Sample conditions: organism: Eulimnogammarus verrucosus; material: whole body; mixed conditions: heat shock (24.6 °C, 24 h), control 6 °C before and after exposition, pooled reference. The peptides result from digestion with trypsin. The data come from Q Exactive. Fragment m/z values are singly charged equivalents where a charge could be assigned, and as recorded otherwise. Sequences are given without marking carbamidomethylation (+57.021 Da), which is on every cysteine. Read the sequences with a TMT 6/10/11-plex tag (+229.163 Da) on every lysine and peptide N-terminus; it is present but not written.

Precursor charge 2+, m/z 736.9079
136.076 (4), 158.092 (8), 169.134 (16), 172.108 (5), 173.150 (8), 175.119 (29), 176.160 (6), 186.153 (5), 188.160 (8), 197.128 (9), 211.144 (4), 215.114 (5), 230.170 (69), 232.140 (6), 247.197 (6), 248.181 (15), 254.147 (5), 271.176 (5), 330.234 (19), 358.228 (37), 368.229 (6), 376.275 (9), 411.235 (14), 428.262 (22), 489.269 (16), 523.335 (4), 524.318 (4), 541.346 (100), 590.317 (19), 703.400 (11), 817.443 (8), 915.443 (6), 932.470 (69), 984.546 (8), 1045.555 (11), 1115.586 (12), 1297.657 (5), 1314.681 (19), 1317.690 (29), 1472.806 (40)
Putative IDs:
#1 QMTLNDLPVGR - confident, 99%
Modified residues: only the fixed ones
Molecular formula: C60[13C]4H110N17[15N]O19S
Monoisotopic mass: 1471.8020 Da
Cleavages seen: 9 of 10
Measured neutral mass: 1471.801 Da
Residues the ladder does not order: P8-V9
Assignments: y1-NH3 158.092, internal PV-CO 169.134, y1 175.119, internal PV 197.128, internal LP 211.144, y2-NH3 215.114, whole tag 230.170, y2 232.140, internal PVG 254.147, y5 2+ 271.176, a1 330.234, b1 358.228, y4-NH3 411.235, y4 428.262, b2 489.269, y5-NH3 524.318, y5 541.346, b3 590.317, b4 703.400, b5 817.443, b6-NH3 915.443, b6 932.470, y9 984.546, b7 1045.555, y10 1115.586, precursor 1472.806